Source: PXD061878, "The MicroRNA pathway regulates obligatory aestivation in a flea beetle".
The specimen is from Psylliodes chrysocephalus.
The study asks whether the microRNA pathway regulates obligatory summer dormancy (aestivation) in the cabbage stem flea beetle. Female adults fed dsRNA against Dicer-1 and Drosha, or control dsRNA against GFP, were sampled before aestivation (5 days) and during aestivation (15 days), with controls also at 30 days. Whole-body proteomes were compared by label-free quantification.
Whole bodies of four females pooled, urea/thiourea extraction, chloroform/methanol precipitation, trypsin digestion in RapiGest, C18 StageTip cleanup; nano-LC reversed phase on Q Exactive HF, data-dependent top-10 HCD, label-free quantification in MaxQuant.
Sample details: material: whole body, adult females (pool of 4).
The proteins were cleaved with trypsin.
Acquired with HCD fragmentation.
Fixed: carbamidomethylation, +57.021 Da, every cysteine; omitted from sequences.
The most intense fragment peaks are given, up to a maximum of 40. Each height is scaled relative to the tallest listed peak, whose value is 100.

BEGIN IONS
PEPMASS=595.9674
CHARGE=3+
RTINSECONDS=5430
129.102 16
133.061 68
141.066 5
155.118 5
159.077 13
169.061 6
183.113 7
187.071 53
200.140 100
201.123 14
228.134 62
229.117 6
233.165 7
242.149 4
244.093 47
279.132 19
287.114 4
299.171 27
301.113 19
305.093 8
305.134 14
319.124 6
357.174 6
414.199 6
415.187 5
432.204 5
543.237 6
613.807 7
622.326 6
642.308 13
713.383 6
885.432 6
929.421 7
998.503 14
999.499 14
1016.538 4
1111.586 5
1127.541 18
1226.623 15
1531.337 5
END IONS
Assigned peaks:
200.140 a2
133.061 y2
228.134 b2
187.071 int AD
244.093 y3-18
299.171 b3
301.113 y4-18
1127.541 y11-17
1226.623 b11
999.499 b9+i
201.123 int EV-28
998.503 b9
642.308 b6
159.077 int AD-28
613.807 b11(2+)
885.432 b8
229.117 int EV
319.124 y4
543.237 b5
622.326 y12(2+)
357.174 int LDQ
414.199 b4
1111.586 b10
432.204 y5
242.149 int QI
Candidate: NLADEVKDLLDQIGEGG - 0.99
PTMs: none | Elemental formula: C75H124N20O30 | Error: +0.6 ppm | Share of listed intensity explained: 82% | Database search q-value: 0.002 | Protein: Myosin heavy chain, muscle (PSYICH_LOCUS1747, A0A9P0CBR1) | Position in protein: 1501-1517 | Observed mass: 1784.880 Da | Termini: one end was not made by the enzyme | Residues whose order the peaks leave open: N1-L2, K7-D8, G14-E15